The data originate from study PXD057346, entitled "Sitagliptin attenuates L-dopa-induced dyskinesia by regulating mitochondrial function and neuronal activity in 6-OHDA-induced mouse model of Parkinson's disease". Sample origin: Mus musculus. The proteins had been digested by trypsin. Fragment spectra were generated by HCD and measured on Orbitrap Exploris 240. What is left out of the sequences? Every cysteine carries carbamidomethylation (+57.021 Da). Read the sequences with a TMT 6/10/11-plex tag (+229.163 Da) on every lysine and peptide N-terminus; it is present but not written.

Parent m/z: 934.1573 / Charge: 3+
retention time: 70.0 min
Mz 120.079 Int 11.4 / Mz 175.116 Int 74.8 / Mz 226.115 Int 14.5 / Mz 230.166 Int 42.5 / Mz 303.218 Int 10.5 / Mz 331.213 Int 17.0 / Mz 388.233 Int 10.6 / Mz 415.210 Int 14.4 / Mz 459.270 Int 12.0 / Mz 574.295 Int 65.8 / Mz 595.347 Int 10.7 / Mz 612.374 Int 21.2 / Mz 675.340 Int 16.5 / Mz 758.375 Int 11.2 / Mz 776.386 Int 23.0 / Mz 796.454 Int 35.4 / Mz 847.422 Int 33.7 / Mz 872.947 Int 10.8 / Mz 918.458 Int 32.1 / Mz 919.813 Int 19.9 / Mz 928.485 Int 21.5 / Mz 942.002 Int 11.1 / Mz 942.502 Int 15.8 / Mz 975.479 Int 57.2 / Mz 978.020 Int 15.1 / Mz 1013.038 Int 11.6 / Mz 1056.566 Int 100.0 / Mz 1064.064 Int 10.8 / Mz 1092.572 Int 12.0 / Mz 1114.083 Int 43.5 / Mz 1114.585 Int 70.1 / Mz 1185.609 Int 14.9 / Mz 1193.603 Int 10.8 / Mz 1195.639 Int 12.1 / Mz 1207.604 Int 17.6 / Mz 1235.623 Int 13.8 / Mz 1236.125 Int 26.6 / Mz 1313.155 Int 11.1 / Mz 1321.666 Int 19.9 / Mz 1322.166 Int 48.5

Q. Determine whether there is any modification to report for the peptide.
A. Negative.

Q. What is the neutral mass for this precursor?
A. A neutral mass of 2799.450 Da follows from (m/z − 1.00728) × 3.

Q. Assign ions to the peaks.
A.
175.116  y1
612.374  y6
796.454  y8
1056.566  y10
942.002  y17 2+
1013.038  y19 2+
1114.083  y21 2+
1235.623  y24 2+
331.213  b1
388.233  b2
459.270  b3
574.295  b4
675.340  b5
776.386  b6
847.422  b7
918.458  b8
975.479  b9
1185.609  b11
872.947  b15 2+
1207.604  b22 2+
595.347  y6-NH3
1195.639  y11-NH3
758.375  b6-H2O
303.218  a1
928.485  parent-NH3 3+
226.115  internal-AGP
120.079  F immonium
230.166  cleaved tag
942.502  y17 2+ M+1
1114.585  y21 2+ M+1
1236.125  y24 2+ M+1

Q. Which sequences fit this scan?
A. TGADTTAAGPLFQQRPYPSPGAVLR (firm, 99%)

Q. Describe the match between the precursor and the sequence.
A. That is an error of -13.2 ppm, since the calculated m/z is 934.1696.

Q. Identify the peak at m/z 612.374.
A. m/z 612.374 is labelled y6, which refers to the last 6 residues (PGAVLR), charge 1+.

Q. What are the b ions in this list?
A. b1, b2, b3, b4, b5, b6, b7, b8, b9, b11, b15 and b22.